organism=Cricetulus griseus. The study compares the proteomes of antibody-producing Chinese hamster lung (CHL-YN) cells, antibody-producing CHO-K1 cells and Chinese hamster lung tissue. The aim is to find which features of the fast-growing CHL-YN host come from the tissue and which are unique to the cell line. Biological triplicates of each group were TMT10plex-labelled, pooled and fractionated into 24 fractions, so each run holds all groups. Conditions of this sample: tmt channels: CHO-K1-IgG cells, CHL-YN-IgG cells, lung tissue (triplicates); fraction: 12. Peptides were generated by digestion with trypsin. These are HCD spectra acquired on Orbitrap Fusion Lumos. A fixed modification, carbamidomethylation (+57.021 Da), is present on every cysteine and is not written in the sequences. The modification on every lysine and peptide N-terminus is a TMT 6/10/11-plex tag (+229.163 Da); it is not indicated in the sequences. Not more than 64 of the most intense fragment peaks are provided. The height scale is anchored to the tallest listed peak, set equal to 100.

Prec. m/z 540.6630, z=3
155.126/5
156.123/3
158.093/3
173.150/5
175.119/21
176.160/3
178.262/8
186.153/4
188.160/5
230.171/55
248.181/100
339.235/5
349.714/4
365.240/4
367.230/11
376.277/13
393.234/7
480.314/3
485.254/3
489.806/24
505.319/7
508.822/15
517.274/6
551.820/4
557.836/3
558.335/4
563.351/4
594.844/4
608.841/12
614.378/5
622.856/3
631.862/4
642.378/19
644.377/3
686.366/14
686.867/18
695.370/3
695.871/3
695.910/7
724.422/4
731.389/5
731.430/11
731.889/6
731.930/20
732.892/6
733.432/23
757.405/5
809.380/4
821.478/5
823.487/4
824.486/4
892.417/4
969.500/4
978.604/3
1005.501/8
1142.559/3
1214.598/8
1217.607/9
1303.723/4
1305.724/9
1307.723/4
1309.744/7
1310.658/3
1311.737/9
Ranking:
1. YLKDHEK: 99%
Mods: only the fixed ones; Chemical formula: C66[13C]12H125N14[15N]3O19; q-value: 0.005; Stretches of unproven order: none
Peak identities:
  230.171 intact tag
  365.240 a1
  376.277 y1
  393.234 b1
  489.806 b4 2+
  505.319 y2
  557.836 y5 2+
  558.335 b5 2+
  614.378 y6 2+
  622.856 b6 2+
  642.378 y3
  757.405 y4
  978.604 b4